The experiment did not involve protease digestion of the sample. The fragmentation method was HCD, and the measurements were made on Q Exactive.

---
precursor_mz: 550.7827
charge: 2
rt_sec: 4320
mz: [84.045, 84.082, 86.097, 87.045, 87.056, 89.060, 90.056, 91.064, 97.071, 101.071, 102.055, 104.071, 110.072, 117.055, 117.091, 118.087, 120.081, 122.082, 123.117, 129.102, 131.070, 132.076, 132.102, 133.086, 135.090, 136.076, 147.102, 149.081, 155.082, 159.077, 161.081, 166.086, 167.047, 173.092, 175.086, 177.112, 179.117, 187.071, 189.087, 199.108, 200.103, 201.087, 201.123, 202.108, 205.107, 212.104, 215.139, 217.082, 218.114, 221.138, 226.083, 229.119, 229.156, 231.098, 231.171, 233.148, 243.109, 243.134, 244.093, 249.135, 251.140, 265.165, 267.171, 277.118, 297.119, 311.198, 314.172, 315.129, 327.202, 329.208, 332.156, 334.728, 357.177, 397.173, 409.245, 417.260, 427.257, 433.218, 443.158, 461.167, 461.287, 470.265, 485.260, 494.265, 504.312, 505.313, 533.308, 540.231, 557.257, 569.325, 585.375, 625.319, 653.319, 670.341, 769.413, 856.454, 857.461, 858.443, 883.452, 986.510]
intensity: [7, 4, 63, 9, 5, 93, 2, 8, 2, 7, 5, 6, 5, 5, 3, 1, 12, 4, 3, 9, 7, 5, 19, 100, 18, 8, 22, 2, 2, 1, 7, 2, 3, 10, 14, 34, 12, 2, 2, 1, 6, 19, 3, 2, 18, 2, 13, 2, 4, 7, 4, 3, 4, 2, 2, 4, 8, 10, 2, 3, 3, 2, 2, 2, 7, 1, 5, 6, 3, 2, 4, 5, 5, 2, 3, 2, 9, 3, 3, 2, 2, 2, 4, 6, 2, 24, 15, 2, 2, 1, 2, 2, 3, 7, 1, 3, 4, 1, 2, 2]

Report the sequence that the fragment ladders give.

The neutral mass calculated from the precursor m/z 550.7827 and charge 2+ is 1099.551 Da.

Reading the y ions from the C-terminus, with water plus a proton (19.018) as the start:
y1 90.056: +71.038 = A
y2 218.114: +128.058 = Q
y3 332.156: +114.042 = N
From the last y ion up to MH+: 768.40 = an unread stretch

The b series goes from the N-terminus, and its starting value is a proton (1.007):
b2 201.087: +200.080 = perhaps A + E, or C + P (order unknown)
b3 314.172: +113.085 = L/I
b5 557.257: +243.085 = perhaps D + Q, or E + N, or G + W (order unknown)
b6 670.341: +113.084 = L/I
b7 769.413: +99.072 = V
b8 883.452: +114.039 = N
The gap from the last b ion to the whole peptide (MH+, less water) is 199.10, which corresponds to perhaps A + Q (order unknown)

Combined: (200.080 Da)L(243.085 Da)LVNQA. These steps give only the mass of each gap. I and L are not distinguished.

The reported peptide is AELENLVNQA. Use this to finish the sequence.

Gap 200.080 -> AE (200.080)
Gap 243.085 -> EN (243.086)
Its calculated mass is 1099.551 Da, and the precursor gives 1099.551.

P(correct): 99%
Peak identities: 86.097 is Imm-L/I, 201.087 is b2, 173.092 is a2, 84.045 is Imm-E-H2O, 101.071 is Imm-Q, 670.341 is b6, 315.129 is y3-NH3, 200.103 is y2-H2O, 102.055 is Imm-E, 87.056 is Imm-N, 314.172 is b3, 332.156 is y3, 218.114 is y2, 653.319 is b6-NH3, 90.056 is y1, 557.257 is b5, 540.231 is b5-NH3, 883.452 is b8, 769.413 is b7